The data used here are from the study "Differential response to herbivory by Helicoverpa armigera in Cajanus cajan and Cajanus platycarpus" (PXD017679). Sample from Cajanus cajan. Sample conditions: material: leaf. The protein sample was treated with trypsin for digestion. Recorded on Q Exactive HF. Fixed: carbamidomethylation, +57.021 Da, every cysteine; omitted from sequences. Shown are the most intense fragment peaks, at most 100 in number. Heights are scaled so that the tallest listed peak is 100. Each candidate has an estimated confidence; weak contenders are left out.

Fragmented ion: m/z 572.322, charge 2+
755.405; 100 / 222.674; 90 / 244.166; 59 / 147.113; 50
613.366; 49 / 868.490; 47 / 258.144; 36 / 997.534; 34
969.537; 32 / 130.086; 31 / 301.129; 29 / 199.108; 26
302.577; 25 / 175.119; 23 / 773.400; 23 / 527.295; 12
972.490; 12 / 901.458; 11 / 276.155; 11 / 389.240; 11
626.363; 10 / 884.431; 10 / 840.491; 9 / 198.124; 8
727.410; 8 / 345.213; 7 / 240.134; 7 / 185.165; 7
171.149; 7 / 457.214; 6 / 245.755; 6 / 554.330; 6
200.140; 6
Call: LRQEVELEK
Probability: 95%
Other possibilities: none close
Modifications: none
Molecular formula: C49H86N14O17
Monoisotopic mass: 1142.6295 Da
Explained intensity: 48%
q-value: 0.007
From protein: UPF0550 protein C7orf28 (KK1_015991, A0A151T365)
Position in protein: 445-453
Order taken from the database: L1-E4
Annotated peaks: 147.113 (y1), 276.155 (y2), 389.240 (y3), 527.295 (b4), 626.363 (b5), 755.405 (b6), 868.490 (b7), 997.534 (b8), 130.086 (y1-NH3), 258.144 (y2-H2O), 727.410 (a6), 840.491 (a7), 969.537 (a8)